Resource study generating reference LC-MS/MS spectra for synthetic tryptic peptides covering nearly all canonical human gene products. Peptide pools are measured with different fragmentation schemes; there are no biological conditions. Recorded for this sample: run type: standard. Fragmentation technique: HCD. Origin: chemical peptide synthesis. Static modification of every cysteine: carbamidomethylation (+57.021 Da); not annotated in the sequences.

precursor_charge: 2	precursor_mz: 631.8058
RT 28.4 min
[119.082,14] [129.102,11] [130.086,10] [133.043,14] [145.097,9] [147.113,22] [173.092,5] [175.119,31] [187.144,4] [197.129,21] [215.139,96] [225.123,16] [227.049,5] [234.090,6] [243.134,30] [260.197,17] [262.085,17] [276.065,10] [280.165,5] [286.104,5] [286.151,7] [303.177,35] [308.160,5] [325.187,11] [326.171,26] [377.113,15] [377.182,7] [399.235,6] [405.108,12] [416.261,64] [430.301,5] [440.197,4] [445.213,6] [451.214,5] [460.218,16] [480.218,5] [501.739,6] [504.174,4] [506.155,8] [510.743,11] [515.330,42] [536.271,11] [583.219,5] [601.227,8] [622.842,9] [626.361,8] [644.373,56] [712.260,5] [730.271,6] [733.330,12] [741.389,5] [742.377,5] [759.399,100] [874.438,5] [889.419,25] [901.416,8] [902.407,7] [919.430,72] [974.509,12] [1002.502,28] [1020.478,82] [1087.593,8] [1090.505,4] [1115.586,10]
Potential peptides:
* ELTCDEVLQR, secure
Molecular formula: C51H87N15O20S
Calculated monoisotopic mass: 1261.5973 Da
Precursor mass error: -0.2 ppm
Explained intensity: 73%
Annotation:
y6 759.399
a2 215.139
y8 1020.478
y7 919.430
y3 416.261
y5 644.373
y4 515.330
y2 303.177
y1 175.119
b2 243.134
b3-18 326.171
internal TC 262.085
y7^2 460.218
b2-18 225.123
internal TCD 377.113
imm. C(cam) 133.043
internal CDE 405.108
y8^2 510.743
internal CD 276.065
internal TCDE 506.155
b5-18 601.227
y7-18 901.416
y5-18 626.361
y2-17 286.151
y7-17 902.407
b6-18 730.271
y3-17 399.235
y8-18^2 501.739
internal TC-28 234.090
y6-17 742.377
y6-18 741.389
y7-18^2 451.214
internal CDEV 504.174